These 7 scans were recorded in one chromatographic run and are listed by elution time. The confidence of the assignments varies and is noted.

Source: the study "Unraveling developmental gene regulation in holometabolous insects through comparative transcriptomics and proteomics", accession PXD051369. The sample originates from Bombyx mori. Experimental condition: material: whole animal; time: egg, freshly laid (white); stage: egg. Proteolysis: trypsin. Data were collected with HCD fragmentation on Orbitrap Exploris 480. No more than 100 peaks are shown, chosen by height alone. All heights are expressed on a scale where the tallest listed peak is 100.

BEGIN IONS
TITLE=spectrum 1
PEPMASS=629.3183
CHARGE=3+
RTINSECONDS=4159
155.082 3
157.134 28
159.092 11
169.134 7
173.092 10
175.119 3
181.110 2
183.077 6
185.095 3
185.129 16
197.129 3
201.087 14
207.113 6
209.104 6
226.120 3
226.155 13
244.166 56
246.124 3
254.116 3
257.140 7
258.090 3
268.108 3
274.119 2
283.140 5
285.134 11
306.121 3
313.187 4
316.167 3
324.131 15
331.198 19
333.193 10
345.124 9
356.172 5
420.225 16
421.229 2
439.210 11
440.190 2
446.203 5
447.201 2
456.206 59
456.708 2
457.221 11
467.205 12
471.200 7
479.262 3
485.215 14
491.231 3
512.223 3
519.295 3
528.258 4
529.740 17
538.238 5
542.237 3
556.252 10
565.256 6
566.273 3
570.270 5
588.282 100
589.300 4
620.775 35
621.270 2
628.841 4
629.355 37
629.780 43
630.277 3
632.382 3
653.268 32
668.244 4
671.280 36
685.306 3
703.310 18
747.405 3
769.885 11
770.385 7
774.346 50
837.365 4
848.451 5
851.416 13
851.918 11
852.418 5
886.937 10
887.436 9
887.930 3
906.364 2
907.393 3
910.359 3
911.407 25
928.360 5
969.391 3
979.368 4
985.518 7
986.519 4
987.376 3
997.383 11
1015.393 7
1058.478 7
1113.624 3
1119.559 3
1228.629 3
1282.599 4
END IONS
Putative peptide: IAYGD(-h2o)GVDKHTDLVSWK (confidence 60%); IAYGDGVD(-h2o)KHTDLVSWK (confidence 10%)
Matched peaks, taking the likeliest candidate:
a2: 157.134
y3: 420.225
b2: 185.129
y15++: 851.416
y15++ isotope: 851.918
immonium W: 159.092
y14++: 769.885
y16++: 886.937
y2: 333.193
y16++ isotope: 887.436
y14++ isotope: 770.385
y8: 985.518
y7: 848.451
y15++ 2nd isotope: 852.418
y8 isotope: 986.519
y4: 519.295
y5: 632.382
y6: 747.405
y10: 1228.629
y2-NH3: 316.167
y3 isotope: 421.229

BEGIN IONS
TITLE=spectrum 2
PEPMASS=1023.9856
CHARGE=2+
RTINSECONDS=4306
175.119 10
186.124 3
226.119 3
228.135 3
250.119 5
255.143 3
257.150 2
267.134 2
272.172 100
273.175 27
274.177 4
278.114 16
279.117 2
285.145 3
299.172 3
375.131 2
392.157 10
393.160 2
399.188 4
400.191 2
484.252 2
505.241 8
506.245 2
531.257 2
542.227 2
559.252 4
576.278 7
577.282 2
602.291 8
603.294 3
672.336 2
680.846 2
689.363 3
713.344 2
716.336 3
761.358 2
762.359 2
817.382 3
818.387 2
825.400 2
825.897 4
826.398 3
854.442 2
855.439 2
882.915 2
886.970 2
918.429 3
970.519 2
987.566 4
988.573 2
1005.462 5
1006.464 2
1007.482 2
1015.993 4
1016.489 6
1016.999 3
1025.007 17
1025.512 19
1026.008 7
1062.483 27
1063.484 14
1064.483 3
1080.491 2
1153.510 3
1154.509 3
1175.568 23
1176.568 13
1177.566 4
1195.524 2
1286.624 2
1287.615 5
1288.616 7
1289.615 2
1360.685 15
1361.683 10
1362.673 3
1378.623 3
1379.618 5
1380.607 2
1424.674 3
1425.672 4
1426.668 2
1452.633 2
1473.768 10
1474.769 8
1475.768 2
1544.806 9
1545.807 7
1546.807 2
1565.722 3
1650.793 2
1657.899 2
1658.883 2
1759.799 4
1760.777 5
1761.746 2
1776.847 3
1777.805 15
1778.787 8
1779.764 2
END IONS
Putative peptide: (ac)-LENPQHGNFNEQLPDPR (confidence 90%)
Matched peaks:
y2: 272.172
y2 isotope: 273.175
y1: 175.119
b3: 399.188
y2 2nd isotope: 274.177
b2: 285.145
y2-NH3: 255.143
y4: 484.252
b3 isotope: 400.191
y7 isotope: 855.439
y7: 854.442
b2-H2O: 267.134
b6: 761.358
b6 isotope: 762.359
a2: 257.150
y11: 1286.624

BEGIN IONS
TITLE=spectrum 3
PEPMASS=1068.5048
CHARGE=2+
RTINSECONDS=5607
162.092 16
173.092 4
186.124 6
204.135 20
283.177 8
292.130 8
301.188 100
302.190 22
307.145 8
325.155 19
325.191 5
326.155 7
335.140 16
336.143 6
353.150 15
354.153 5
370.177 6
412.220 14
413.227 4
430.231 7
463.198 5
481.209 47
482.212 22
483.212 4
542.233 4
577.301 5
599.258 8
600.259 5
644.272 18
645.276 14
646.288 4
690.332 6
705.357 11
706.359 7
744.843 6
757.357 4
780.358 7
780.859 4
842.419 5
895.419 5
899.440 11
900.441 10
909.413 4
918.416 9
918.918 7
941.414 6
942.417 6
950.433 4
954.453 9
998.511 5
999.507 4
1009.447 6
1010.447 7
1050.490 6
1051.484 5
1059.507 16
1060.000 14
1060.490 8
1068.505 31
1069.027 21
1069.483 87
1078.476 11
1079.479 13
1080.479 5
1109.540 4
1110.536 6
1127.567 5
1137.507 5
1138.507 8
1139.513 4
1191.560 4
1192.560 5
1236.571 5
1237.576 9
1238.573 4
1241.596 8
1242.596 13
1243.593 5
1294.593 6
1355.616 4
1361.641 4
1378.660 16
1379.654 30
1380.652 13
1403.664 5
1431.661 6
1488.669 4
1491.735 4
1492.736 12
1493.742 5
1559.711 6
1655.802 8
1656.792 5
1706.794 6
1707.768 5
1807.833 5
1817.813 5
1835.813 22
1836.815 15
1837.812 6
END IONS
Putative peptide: (carb)-FYQYIHDQVGHGAFEPGK (confidence 60%)
Matched peaks:
y3: 301.188
precursor++: 1068.505
y3 isotope: 302.190
b15: 1835.813
y2: 204.135
precursor-H2O++: 1059.507
y13: 1378.660
b15 isotope: 1836.815
y4-H2O: 412.220
precursor-H2O++ isotope: 1060.000
y9: 899.440
y7: 705.357
y9 isotope: 900.441
b15++: 918.416
b9: 1237.576
b8: 1138.507
int YQ: 292.130
y12: 1241.596
y3-H2O: 283.177
b7: 1010.447
y7 isotope: 706.359
b13++: 780.358
y4: 430.231
b15++ isotope: 918.918
b14: 1706.794
b10: 1294.593
b11: 1431.661
b15 2nd isotope: 1837.812
y2-H2O: 186.124
b12++: 744.843
y11-NH3 isotope: 1110.536
b13: 1559.711
y5: 577.301
a15: 1807.833
b6: 895.419
y8: 842.419
y10: 998.511
b15-H2O: 1817.813
a11: 1403.664
y10 isotope: 999.507
y11-NH3: 1109.540
b15-H2O++: 909.413
y14: 1491.735
b12: 1488.669
y13-NH3: 1361.641
b9 isotope: 1238.573
y4-H2O isotope: 413.227
b8 isotope: 1139.513
b13++ isotope: 780.859

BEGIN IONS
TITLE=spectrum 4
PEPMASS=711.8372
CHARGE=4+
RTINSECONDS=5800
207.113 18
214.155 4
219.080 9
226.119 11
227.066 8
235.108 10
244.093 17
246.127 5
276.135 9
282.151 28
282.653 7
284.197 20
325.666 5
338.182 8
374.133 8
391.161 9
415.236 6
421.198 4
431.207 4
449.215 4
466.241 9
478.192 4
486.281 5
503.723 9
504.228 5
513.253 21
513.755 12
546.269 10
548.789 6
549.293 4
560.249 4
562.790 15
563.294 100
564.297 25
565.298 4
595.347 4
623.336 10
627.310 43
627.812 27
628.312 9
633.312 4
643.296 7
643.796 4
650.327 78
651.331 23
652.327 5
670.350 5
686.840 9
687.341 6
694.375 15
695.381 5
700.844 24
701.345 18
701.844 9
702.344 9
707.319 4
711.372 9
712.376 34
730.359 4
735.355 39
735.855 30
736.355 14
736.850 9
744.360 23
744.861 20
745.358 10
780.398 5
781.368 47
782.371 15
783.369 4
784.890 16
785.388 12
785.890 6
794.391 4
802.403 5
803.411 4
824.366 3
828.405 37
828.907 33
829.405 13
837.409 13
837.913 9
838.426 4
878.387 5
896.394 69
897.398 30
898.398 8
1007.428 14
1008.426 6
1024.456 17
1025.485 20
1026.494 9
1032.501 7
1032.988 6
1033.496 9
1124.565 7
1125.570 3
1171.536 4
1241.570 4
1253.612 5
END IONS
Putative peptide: AIVMAHAPD(-h2o)HVEFSVSFQDMSPQYR (confidence 85%)
Matched peaks:
y4: 563.294
y5: 650.327
y7: 896.394
y6: 781.368
b12++: 627.310
b14-H2O++: 735.355
b16-H2O++: 828.405
b16-H2O++ isotope: 828.907
b14-H2O++ isotope: 735.855
y7 isotope: 897.398
y4++: 282.151
b12++ isotope: 627.812
y4 isotope: 564.297
b13++: 700.844
y5 isotope: 651.331
b14++: 744.360
b10++: 513.253
b3: 284.197
b14++ isotope: 744.861
b13++ isotope: 701.345
int FS-CO: 207.113
y8: 1024.456
int QD: 244.093
b15-H2O++: 784.890
b7: 694.375
b11++: 562.790
y6 isotope: 782.371
b14-H2O++ 2nd isotope: 736.355
y8-NH3: 1007.428
b16-H2O++ 2nd isotope: 829.405
b16++: 837.409
b10++ isotope: 513.755
b15-H2O++ isotope: 785.388
int PQ: 226.119
b6: 623.336
int FS: 235.108
b14++ 2nd isotope: 745.358
y4-NH3: 546.269
y8-H2O++: 503.723
y3: 466.241
int MS: 219.080
int FQ: 276.135
b12++ 2nd isotope: 628.312
b13++ 3rd isotope: 702.344
int FQD: 391.161
b13++ 2nd isotope: 701.844
b16++ isotope: 837.913
b14-H2O++ 3rd isotope: 736.850
y7 2nd isotope: 898.398
y2: 338.182
y4++ isotope: 282.653
b11: 1124.565
y8-NH3 isotope: 1008.426
b4: 415.236
b15-H2O++ 2nd isotope: 785.890
y8-H2O++ isotope: 504.228
b12: 1253.612
y5++: 325.666
b7 isotope: 695.381
y7-H2O: 878.387
y6 2nd isotope: 783.369
int PD(-h2o)HVEF: 707.319
int SFQD: 478.192
y4 2nd isotope: 565.298
int PD(-h2o)HVE: 560.249
int PD(-h2o)HV: 431.207
y3-NH3: 449.215
b11 isotope: 1125.570

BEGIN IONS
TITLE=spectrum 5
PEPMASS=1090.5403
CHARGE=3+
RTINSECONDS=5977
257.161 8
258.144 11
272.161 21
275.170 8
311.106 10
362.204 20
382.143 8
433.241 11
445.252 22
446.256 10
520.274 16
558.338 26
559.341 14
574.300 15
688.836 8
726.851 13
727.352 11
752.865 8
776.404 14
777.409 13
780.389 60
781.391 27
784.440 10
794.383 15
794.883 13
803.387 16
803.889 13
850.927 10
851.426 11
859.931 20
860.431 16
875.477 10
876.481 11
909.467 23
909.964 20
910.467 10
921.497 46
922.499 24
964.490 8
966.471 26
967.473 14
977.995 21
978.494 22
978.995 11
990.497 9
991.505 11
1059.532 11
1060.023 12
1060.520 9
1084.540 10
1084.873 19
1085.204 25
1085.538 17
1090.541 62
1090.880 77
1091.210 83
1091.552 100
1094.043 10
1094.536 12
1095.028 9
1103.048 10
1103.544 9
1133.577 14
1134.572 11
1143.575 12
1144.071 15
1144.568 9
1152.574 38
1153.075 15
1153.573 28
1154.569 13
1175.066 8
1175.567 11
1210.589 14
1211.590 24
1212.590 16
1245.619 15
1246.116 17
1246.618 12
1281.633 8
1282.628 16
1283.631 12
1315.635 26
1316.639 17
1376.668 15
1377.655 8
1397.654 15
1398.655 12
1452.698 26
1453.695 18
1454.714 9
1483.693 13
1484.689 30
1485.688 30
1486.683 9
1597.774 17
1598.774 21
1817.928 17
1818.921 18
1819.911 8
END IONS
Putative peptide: (ac)-FRVEPLHPDQDQTLVHYSVWPYSASQK (confidence 25%)
Matched peaks:
precursor+++ 3rd isotope: 1091.552
precursor+++ 2nd isotope: 1091.210
precursor+++ isotope: 1090.880
precursor+++: 1090.541
y7: 780.389
b7: 921.497
y10: 1152.574
y10 isotope: 1153.573
y7 isotope: 781.391
y8: 966.471
y11: 1315.635
y12: 1452.698
precursor-H2O+++ 2nd isotope: 1085.204
b7 isotope: 922.499
b15++: 909.467
b3: 445.252
b16++ isotope: 978.494
b16++: 977.995
b14++: 859.931
b15++ isotope: 909.964
y3: 362.204
precursor-H2O+++ isotope: 1084.873
y12 isotope: 1453.695
b15 isotope: 1818.921
precursor-H2O+++ 3rd isotope: 1085.538
y11 isotope: 1316.639
b15: 1817.928
b20++ isotope: 1246.116
b13++: 803.387
y5: 520.274
b14++ isotope: 860.431
b11: 1376.668
b19-H2O++ isotope: 1144.071
b13-H2O++: 794.383
b20++: 1245.619
b4: 574.300
y8 isotope: 967.473
b9: 1133.577
b13-H2O++ isotope: 794.883
b13++ isotope: 803.889
y10 2nd isotope: 1154.569
y12++: 726.851
b18-H2O++ isotope: 1094.536
b20++ 2nd isotope: 1246.618
b19-H2O++: 1143.575
b14-H2O++ isotope: 851.426
b17++: 1059.532
y12++ isotope: 727.352
y2-NH3: 258.144
y4: 433.241
b16++ 2nd isotope: 978.995
b9 isotope: 1134.572
y20++ isotope: 1175.567
b14-H2O++: 850.927
precursor-H2O+++: 1084.540
b15++ 2nd isotope: 910.467
b6: 784.440
b18++: 1103.048
b3 isotope: 446.256
b18-H2O++: 1094.043
b18++ isotope: 1103.544
b19-H2O++ 2nd isotope: 1144.568
b18-H2O++ 2nd isotope: 1095.028
y2-H2O: 257.161
b12++: 752.865
y2: 275.170
y20++: 1175.066
b11++: 688.836
b15 2nd isotope: 1819.911

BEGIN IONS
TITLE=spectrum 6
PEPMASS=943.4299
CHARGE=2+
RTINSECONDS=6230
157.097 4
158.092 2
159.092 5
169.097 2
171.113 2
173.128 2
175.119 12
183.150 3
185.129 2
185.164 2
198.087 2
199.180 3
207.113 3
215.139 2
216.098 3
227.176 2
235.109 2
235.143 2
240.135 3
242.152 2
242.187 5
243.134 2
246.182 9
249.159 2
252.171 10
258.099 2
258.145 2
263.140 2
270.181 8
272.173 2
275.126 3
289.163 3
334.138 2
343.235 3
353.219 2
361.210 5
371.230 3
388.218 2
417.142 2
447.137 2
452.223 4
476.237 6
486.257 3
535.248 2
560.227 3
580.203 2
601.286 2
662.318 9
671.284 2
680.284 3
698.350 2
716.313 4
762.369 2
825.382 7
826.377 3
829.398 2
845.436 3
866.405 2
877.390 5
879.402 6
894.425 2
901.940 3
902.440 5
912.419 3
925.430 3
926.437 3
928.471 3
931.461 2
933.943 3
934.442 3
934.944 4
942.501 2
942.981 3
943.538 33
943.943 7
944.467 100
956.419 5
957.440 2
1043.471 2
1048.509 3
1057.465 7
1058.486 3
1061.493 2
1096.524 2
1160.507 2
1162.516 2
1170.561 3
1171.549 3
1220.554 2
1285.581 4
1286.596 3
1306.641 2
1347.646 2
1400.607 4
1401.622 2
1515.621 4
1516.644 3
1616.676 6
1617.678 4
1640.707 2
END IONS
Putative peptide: (fo)-KITDDDLTMYWDDVK (confidence 90%)
Matched peaks:
b2-H2O: 252.171
y2: 246.182
y5: 662.318
b2: 270.181
y6: 825.382
y8: 1057.465
y13: 1616.676
y4: 476.237
a2: 242.187
y3: 361.210
immonium W: 159.092
y7: 956.419
y12: 1515.621
y13 isotope: 1617.678
b1: 157.097
y11: 1400.607
b6: 716.313
y10: 1285.581
b4: 486.257
y9: 1170.561
b3: 371.230
y10 isotope: 1286.596
a3: 343.235
b3-H2O: 353.219
int WDD: 417.142
int IT: 215.139
b13: 1640.707
b9-H2O: 1043.471
b7: 829.398
b5: 601.286
int YWDD: 580.203
b9: 1061.493
int TDDD: 447.137

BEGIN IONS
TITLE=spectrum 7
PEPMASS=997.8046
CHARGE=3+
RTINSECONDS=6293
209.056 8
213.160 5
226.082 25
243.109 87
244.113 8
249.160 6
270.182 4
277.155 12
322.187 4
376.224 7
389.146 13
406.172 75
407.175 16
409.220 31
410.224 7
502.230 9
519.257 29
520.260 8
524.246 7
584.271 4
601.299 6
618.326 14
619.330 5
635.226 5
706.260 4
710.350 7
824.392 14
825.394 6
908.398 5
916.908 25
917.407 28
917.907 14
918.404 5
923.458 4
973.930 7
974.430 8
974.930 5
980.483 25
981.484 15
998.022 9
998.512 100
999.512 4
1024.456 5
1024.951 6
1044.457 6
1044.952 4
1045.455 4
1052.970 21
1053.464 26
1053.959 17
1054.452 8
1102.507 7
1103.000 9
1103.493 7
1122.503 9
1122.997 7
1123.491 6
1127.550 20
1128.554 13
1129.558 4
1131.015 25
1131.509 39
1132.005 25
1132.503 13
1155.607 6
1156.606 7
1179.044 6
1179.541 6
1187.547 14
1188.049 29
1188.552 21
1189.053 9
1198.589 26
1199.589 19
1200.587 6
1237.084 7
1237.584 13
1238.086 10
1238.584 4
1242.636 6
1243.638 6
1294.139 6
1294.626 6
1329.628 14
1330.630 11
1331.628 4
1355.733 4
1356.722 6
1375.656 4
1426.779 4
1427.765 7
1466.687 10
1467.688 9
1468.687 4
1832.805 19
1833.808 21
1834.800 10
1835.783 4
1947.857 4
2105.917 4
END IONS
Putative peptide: NQYLVLGVGTNPN(-nh3)GDHMAFGVNSVDSFR (confidence 70%)
Matched peaks:
b2: 243.109
b3: 406.172
y22++ isotope: 1131.509
y3: 409.220
b4: 519.257
y23++ isotope: 1188.049
y17++ isotope: 917.407
y20++ isotope: 1053.464
y11: 1198.589
y22++ 2nd isotope: 1132.005
y22++: 1131.015
y9: 980.483
b2-NH3: 226.082
y17++: 916.908
y20++: 1052.970
y23++ 2nd isotope: 1188.552
y17 isotope: 1833.808
y10: 1127.550
y17: 1832.805
y11 isotope: 1199.589
y20++ 2nd isotope: 1053.959
int MAFG: 407.175
y9 isotope: 981.484
y17++ 2nd isotope: 917.907
y7: 824.392
y23++: 1187.547
y12: 1329.628
b5: 618.326
y10 isotope: 1128.554
y24++ isotope: 1237.584
b3-NH3: 389.146
y22++ 3rd isotope: 1132.503
int YL: 277.155
y12 isotope: 1330.630
y17 2nd isotope: 1834.800
y13: 1466.687
y24++ 2nd isotope: 1238.086
y13 isotope: 1467.688
y21++ isotope: 1103.000
b4-NH3: 502.230
y23++ 3rd isotope: 1189.053
y22-NH3++: 1122.503
b4 isotope: 520.260
b2 isotope: 244.113
y20++ 3rd isotope: 1054.452
y18++ isotope: 974.430
y4: 524.246
y3 isotope: 410.224
y21++ 2nd isotope: 1103.493
int YLV: 376.224
y21++: 1102.507
y24++: 1237.084
y6: 710.350
y22-NH3++ isotope: 1122.997
y18++: 973.930
y23-NH3++ isotope: 1179.541
y20-NH3++: 1044.457
y11 2nd isotope: 1200.587
y7 isotope: 825.394
y22-NH3++ 2nd isotope: 1123.491
b5-NH3: 601.299
y23-NH3++: 1179.044
y19++ isotope: 1024.951
int YL-CO: 249.160
b5 isotope: 619.330
int LV: 213.160
int PN(-nh3)GDHM: 635.226
y17++ 3rd isotope: 918.404
y18++ 2nd isotope: 974.930
y17-NH3++: 908.398
y19++: 1024.456
y20-NH3++ isotope: 1044.952
y20-NH3++ 2nd isotope: 1045.455
y10 2nd isotope: 1129.558
y12 2nd isotope: 1331.628
y24++ 3rd isotope: 1238.584
int VLG: 270.182
y8: 923.458
y2: 322.187
y13 2nd isotope: 1468.687